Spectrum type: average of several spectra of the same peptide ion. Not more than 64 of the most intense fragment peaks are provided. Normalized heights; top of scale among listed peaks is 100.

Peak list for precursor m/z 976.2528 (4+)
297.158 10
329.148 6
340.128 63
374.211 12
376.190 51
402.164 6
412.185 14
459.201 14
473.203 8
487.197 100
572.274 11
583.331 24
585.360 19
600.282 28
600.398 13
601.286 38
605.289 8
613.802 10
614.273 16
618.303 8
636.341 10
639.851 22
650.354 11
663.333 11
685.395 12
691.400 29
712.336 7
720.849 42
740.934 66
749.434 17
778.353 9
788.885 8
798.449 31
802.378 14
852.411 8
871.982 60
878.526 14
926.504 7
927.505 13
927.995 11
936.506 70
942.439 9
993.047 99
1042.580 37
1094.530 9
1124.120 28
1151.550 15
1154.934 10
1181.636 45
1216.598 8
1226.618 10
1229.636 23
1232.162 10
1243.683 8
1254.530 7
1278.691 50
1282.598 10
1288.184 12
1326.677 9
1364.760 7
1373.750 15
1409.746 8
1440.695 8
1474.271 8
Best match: TIPQADAMKEAGIN(+0.98)VDYVLEFDVPDELIVDRIVGR - good, 90%
Modified residues: deamidation on N14 | Elemental formula: C173H277N43O57S | Protein: Adenylate kinase (adk, P69441) | Position in protein: 89-123 | Taxon: Escherichia coli | Order not shown by the fragments: T1-Q4, A5-I13, N14-V15, P24-D25, E26-D30, R31-R35
Peak assignments:
int(PQA)	297.158
int(PQAD)	412.185
y10++	585.360
y5	600.398
int(PQADAM)	614.273
y12++	691.400
y13++	740.934
y14++	798.449
y15++	871.982
y16-H2O++	927.505
y16-NH3++	927.995
y16++	936.506
y17++	993.047
y18++	1042.580
y19++	1124.120
y31+++	1154.934
y20++	1181.636
b13	1326.677
y12-NH3	1364.760

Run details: The material is from Escherichia coli. The experiment used HCD for fragmentation.